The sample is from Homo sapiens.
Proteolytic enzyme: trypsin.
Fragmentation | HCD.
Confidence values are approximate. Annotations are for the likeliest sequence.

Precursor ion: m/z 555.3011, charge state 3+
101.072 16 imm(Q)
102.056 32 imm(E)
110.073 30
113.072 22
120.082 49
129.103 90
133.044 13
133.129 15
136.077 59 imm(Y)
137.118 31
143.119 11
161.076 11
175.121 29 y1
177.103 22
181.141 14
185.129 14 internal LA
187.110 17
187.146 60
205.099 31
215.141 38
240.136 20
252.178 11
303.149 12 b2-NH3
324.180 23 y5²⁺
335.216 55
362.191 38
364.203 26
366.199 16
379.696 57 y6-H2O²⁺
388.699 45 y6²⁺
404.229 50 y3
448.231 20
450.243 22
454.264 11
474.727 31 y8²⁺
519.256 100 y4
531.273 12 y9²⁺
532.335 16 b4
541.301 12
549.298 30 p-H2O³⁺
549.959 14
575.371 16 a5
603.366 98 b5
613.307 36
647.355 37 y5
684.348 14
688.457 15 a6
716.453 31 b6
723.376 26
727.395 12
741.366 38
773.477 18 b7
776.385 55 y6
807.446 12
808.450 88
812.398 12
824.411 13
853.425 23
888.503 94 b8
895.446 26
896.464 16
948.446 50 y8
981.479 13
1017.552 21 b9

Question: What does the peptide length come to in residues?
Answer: A total of 14 residues.

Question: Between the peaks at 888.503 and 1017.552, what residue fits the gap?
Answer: Peak-to-peak difference 129.049; matches glutamate (E), residue mass 129.043.

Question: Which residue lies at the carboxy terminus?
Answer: R, that is, arginine.

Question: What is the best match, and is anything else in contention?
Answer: YRVLAIGDEKDQTR
Certainty: almost certain, 99%

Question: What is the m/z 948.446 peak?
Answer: That peak, m/z 948.446, is y8: the last 8 residues (GDEKDQTR), charge 1+.

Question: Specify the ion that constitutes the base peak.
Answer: m/z 519.256 = y4; the last 4 residues (DQTR), charge 1+.